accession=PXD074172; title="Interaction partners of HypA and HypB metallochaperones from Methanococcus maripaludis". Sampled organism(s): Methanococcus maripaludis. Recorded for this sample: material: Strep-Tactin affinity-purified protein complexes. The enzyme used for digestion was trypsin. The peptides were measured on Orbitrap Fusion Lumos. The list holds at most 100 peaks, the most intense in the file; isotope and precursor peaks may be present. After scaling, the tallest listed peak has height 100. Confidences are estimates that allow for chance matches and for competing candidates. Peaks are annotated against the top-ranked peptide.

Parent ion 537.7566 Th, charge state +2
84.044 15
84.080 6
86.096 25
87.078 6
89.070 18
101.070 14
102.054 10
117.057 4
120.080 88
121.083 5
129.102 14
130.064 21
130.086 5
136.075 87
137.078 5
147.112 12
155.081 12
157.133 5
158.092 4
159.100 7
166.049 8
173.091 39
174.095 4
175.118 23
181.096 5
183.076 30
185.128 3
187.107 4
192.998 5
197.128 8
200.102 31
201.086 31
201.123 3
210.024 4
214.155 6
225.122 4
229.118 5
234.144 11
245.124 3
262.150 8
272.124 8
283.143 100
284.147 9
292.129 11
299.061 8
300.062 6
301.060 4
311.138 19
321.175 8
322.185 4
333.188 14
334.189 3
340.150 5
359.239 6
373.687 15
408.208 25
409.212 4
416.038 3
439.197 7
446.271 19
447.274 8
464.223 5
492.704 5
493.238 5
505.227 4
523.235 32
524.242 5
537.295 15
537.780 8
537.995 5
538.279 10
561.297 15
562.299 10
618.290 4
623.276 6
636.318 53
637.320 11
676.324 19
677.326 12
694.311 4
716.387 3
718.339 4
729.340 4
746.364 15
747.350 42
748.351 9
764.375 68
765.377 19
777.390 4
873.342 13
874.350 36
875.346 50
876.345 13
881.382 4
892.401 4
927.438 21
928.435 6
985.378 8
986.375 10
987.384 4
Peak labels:
84.044 → Q-NH3 immonium
84.080 → K-NH3 immonium
86.096 → L/I immonium
101.070 → Q immonium
120.080 → F immonium
121.083 → F immonium M+1
129.102 → y1-H2O
130.086 → y1-NH3
136.075 → Y immonium
137.078 → Y immonium M+1
147.112 → y1
201.123 → internal-ID-CO
229.118 → internal-ID
234.144 → y2
283.143 → a2
284.147 → a2 M+1
292.129 → internal-YQ
311.138 → b2
321.175 → y3
373.687 → y7-H2O^2
408.208 → y4
409.212 → y4 M+1
439.197 → b3
464.223 → y8^2
505.227 → y5-H2O
523.235 → y5
524.242 → y5 M+1
636.318 → y6
637.320 → y6 M+1
746.364 → y7-H2O
747.350 → y7-NH3
748.351 → y7-NH3 M+1
764.375 → y7
765.377 → y7 M+1
927.438 → y8
928.435 → y8 M+1
Call: FYQIDSSSK
Est. probability: 99%
Theoretical neutral mass: 1073.5029 Da
Bond coverage: 8 of 8
Precursor neutral mass: 1073.499 Da
Order not fixed by the main ion series: none